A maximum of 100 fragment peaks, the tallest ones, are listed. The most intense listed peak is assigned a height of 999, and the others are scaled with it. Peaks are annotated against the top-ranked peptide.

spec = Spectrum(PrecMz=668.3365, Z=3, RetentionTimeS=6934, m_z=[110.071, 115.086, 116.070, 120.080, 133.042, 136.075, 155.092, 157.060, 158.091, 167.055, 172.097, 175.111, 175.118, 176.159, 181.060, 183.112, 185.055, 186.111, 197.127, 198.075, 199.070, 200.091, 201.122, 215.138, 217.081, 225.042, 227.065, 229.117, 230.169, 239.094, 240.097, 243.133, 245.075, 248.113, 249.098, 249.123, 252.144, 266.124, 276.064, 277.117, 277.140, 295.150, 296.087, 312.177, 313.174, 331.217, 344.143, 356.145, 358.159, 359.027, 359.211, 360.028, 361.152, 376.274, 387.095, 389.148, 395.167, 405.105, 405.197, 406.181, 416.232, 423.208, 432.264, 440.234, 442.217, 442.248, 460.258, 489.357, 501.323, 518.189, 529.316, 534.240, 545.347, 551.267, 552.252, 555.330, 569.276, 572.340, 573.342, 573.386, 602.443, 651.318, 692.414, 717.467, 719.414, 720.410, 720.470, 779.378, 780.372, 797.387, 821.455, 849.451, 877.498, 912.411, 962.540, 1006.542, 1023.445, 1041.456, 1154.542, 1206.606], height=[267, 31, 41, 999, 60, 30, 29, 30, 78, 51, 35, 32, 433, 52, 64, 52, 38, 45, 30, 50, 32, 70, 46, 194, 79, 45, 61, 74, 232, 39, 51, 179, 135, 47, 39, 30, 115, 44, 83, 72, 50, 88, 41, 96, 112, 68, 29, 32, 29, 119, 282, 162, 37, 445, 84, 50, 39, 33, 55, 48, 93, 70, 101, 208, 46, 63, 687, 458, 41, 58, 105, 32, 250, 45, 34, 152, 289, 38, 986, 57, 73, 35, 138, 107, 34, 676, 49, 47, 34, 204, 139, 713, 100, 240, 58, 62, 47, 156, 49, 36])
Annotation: 175.118 = y1 +R, 312.177 = y2 +H, 440.234 = y3 +Q, 569.276 = y4 +E, 797.387 = y6 +EV, 912.411 = y7 +D, 1041.456 = y8 +E, 1154.542 = y9 +L, 359.211 = b1 +(+229.16)-E, 460.258 = b2 +T, 573.342 = b3 +I, 720.410 = b4 +F, 849.451 = b5 +E, 962.540 = b6 +L, 1206.606 = b8 +ED, 158.091 = y1-17, 295.150 = y2-17, 423.208 = y3-17, 551.267 = y4-18, 552.252 = y4-17, 651.318 = y5-17, 779.378 = y6-18, 1023.445 = y8-18, 442.248 = b2-18, 555.330 = b3-18, 331.217 = a1, 432.264 = a2, 545.347 = a3, 692.414 = a4, 821.455 = a5, 197.127 = internal-TI-18, 201.122 = internal-EV-28, 215.138 = internal-TI, 217.081 = internal-ED-28, 227.065 = internal-ED-18, 229.117 = internal-EV, 243.133 = internal-EL, 245.075 = internal-ED, 249.123 = internal-FE-28, 266.124 = internal-QH, 277.117 = internal-FE, 344.143 = internal-DEV, 358.159 = internal-LED, 395.167 = internal-EQH, 110.071 = H immonium, 120.080 = F immonium, 230.169 = whole tag
Shortlist:
#1 (+229.16)-ETIFELEDEVEQHR 0.99
Modifications: a TMT 6/10/11-plex tag on the N-terminus
Formula: C84[13C]4H136N21[15N]O31
Theoretical neutral mass: 2001.9846 Da
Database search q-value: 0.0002
Observed mass: 2001.988 Da
Order taken from the database: E9-V10

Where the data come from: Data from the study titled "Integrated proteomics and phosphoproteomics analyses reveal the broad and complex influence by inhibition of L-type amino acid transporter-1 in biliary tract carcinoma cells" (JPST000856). Origin (species): Homo sapiens. The sample: strain: KKU-213; material: biliary tract cancer cells; extract: whole proteome. Digestion of the proteins employed trypsin. Source instrument: Q Exactive.